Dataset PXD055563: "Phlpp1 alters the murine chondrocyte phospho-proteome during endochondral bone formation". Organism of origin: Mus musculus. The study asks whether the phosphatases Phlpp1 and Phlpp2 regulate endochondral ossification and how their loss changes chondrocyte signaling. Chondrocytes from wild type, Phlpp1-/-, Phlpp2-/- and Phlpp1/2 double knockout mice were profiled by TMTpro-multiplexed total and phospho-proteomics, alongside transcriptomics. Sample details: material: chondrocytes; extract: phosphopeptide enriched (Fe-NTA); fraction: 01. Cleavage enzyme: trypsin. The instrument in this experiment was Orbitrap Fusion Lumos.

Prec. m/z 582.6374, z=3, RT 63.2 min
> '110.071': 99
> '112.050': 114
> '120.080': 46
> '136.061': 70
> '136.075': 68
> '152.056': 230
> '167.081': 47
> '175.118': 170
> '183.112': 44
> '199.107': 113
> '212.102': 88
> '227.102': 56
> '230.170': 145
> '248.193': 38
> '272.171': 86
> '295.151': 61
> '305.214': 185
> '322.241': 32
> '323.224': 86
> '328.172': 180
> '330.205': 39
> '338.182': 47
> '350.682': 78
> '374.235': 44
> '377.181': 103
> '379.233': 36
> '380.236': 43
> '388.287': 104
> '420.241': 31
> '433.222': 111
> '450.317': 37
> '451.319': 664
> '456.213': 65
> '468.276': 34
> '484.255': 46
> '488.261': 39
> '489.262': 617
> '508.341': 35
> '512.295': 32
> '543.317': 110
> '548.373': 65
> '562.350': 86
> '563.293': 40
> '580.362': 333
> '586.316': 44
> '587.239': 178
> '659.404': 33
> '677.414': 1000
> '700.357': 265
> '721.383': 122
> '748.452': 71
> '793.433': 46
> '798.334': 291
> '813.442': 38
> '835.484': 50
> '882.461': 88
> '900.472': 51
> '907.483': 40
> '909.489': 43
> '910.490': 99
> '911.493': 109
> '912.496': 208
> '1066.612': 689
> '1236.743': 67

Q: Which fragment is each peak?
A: 451.32 (y1) | 580.36 (y2) | 677.41 (y3) | 748.45 (y4) | 835.48 (y5) | 587.24 (b2) | 798.33 (b4) | 562.35 (y2-H2O) | 659.40 (y3-H2O) | 330.21 (y3-H2O++) | 489.26 (b2-H3PO4) | 586.32 (b3-H3PO4) | 700.36 (b4-H3PO4) | 813.44 (b5-H3PO4) | 900.47 (b6-H3PO4) | 199.11 (internal PE-CO) | 212.10 (internal PN) | 227.10 (internal PE) | 305.21 (intact tag)

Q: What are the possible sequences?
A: (tmtpro)-S(ph)DPNLSAPEK(tmtpro)
How sure: 99%

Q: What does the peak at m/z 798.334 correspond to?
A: m/z 798.334 is due to b4, that is, the first 4 residues (SDPN), charge 1+.

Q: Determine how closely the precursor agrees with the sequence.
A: By calculation the m/z is 582.6371, which means an error of +0.6 ppm.

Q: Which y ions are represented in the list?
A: y1, y2, y3, y4 and y5.

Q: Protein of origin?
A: Dedicator of cytokinesis protein 4 (Dock4, P59764), residues 1759 to 1768.